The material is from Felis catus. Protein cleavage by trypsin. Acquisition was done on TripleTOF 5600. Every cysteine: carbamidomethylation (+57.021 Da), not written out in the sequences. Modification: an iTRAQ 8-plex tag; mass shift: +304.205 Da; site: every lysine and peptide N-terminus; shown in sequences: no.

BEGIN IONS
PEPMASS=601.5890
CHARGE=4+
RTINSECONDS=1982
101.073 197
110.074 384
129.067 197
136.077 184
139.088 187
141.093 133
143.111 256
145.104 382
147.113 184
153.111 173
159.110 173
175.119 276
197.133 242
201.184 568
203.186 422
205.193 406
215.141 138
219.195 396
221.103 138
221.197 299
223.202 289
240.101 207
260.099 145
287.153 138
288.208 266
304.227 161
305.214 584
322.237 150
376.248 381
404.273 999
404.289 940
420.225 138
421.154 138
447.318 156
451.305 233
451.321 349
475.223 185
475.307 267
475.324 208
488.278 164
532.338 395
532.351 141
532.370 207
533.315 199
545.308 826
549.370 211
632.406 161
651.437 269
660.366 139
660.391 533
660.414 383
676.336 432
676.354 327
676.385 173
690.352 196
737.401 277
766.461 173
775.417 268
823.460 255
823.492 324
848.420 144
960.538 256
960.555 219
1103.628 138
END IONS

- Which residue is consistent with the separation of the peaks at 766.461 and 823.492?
  Measured gap 57.031 versus residue mass 57.021: a match to glycine (G).

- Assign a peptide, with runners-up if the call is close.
  VQQLQISVDQHGDSLK
Probability: 99%

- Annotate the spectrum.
  110.074 -> imm(H) | 305.214 -> intact tag | 404.273 -> b1 | 451.321 -> y1 | 532.338 -> b2 | 632.406 -> a3 | 651.437 -> y3 | 660.391 -> b3 | 766.461 -> y4 | 823.492 -> y5 | 960.538 -> y6

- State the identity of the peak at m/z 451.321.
  At m/z 451.321: y1, corresponding to the last residue (K), charge 1+.

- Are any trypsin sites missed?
  No site was missed.

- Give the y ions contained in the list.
  y1, y3, y4, y5 and y6.